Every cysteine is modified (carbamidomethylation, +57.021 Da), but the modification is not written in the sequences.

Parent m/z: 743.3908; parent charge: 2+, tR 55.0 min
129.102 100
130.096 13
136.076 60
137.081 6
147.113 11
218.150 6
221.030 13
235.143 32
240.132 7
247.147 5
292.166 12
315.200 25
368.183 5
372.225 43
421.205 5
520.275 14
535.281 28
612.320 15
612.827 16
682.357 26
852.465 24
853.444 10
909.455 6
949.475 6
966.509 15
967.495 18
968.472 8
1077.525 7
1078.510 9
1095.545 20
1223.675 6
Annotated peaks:
129.102	y1-18
136.076	Y immonium
147.113	y1
218.150	y2
235.143	a2
292.166	internal YK
315.200	y3
372.225	y4
421.205	internal YKE
520.275	b4
535.281	y5
612.320	y11^2
612.827	y11^2 13C
682.357	y6
852.465	y8
949.475	y9-17
966.509	y9
1077.525	y10-18
1078.510	y10-17
1095.545	y10
Proposed sequence: VYKENGIFYGPAK - high, 99%
Cleavages seen: 10 of 12 | Protein match: Glutamate dehydrogenase (gdhA, A0A0H2ZR49) | Protein positions: 358-370 | Observed mass: 1484.767 Da

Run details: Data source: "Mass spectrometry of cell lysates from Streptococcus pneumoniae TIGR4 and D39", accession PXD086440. The study covers Streptococcus pneumoniae TIGR4 and Streptococcus pneumoniae D39. Sample details: strain: D39; genotype: wild type; material: cell lysate; extract: size-exclusion fractions 4-5, >10 kDa, SDS-PAGE band. Cleavage enzyme: trypsin. The instrument in this experiment was Q Exactive HF.